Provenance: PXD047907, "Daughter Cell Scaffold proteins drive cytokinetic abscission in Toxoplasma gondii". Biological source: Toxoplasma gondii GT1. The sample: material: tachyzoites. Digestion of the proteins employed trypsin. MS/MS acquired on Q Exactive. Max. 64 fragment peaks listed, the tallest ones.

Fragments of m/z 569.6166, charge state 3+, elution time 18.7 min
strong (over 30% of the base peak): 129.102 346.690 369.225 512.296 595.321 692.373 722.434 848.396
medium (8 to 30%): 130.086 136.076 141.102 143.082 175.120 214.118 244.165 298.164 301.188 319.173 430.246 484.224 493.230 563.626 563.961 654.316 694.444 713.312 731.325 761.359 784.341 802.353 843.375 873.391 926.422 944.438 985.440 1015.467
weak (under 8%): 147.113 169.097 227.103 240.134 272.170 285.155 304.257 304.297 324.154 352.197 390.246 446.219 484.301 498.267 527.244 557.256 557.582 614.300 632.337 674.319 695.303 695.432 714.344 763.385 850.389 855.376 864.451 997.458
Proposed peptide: AAAAGDKEETAPPEPPR - 99%
Theoretical neutral mass: 1705.8271 Da
Matched intensity: 51%
Bonds covered: 12 of 16
Protein: RNA recognition motif-containing protein (TGGT1_265250, S7UGW5)
Location: 510-526
Taxon: Toxoplasma gondii
Residues the ladder does not order: G5-E8
Ions assigned: {"y1": 175.120, "y2": 272.170, "y3": 369.225, "y4": 498.267, "y5": 595.321, "y5^2": 298.164, "y6": 692.373, "y6^2": 346.690, "y8": 864.451, "b2": 143.082, "b3": 214.118, "b4": 285.155, "b8": 714.344, "b9": 843.375, "b10": 944.438, "b11": 1015.467, "y3-NH3": 352.197, "b10-H2O": 926.422, "b11-H2O": 997.458, "AP-CO internal": 141.102, "AP internal": 169.097, "PE internal": 227.103, "PPE internal": 324.154}